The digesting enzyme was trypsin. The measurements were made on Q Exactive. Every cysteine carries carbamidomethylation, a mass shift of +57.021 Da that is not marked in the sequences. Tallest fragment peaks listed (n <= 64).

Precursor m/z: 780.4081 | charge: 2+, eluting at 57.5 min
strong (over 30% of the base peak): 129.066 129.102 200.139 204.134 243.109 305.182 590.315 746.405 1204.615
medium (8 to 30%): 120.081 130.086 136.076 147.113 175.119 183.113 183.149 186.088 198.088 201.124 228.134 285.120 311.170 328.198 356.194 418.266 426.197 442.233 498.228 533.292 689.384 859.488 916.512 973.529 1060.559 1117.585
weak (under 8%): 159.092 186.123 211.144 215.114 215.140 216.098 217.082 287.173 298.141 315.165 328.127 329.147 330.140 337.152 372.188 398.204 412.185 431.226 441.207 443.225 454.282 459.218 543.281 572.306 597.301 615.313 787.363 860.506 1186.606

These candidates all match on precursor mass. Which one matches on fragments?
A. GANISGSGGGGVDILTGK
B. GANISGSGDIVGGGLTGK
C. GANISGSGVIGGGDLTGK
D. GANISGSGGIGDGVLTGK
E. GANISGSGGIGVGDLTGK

Answer: E

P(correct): 99%
Ions assigned: b2 (129.066) | y1-18 (129.102) | y1-17 (130.086) | y1 (147.113) | internal-IS-18 (183.113) | internal-AN (186.088) | y2-18 (186.123) | internal-NI-28 (200.139) | internal-IS (201.124) | y2 (204.134) | a3 (215.114) | internal-LT (215.140) | internal-NI (228.134) | b3 (243.109) | y3-18 (287.173) | y3 (305.182) | internal-NIS (315.165) | a4 (328.198) | internal-GVGD (329.147) | b4 (356.194) | internal-NISG (372.188) | y4 (418.266) | b5-17 (426.197) | b5 (443.225) | y5 (533.292) | y6-18 (572.306) | y6 (590.315) | y7 (689.384) | y8 (746.405) | y9 (859.488) | y10 (916.512) | y11 (973.529) | y12 (1060.559) | y13 (1117.585) | y14-18 (1186.606) | y14 (1204.615)